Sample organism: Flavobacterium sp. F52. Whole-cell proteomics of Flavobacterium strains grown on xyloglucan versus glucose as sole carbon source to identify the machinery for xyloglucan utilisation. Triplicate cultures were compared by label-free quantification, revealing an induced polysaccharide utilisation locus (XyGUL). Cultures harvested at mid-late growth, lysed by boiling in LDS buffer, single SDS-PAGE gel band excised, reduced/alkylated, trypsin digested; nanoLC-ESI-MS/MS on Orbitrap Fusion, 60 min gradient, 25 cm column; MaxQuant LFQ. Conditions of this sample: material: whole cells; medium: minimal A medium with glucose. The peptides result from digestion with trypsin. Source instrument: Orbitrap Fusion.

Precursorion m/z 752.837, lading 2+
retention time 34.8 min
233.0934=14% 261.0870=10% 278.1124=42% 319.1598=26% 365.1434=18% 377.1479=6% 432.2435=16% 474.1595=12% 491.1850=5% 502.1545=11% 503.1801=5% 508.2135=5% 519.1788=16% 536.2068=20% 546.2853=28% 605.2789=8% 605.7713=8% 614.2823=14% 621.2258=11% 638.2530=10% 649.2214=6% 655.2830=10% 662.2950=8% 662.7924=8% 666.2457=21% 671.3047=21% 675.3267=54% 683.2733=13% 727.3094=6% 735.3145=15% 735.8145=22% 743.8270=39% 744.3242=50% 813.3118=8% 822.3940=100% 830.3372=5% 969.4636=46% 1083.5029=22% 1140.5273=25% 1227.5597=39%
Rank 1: YNSGNFFENLGDK (99%)
Modifications: none
Calculated mass: 1503.6630 Da
Share of listed intensity explained: 85%
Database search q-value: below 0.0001
Precursor neutral mass: 1503.659 Da
Order not fixed by the main ion series: G11-K13
Fragment annotation: b2-NH3 (261.0870) | b2 (278.1124) | y3 (319.1598) | b3 (365.1434) | y4 (432.2435) | a5 (508.2135) | b5-NH3 (519.1788) | b5 (536.2068) | y5 (546.2853) | y11-H2O 2+ (605.2789) | y11-NH3 2+ (605.7713) | y11 2+ (614.2823) | a6 (655.2830) | y12-H2O 2+ (662.2950) | y12-NH3 2+ (662.7924) | b6-NH3 (666.2457) | y12 2+ (671.3047) | y6 (675.3267) | b6 (683.2733) | parent-H2O 2+ (743.8270) | parent-NH3 2+ (744.3242) | b7-NH3 (813.3118) | y7 (822.3940) | b7 (830.3372) | y8 (969.4636) | y9 (1083.5029) | y10 (1140.5273) | y11 (1227.5597)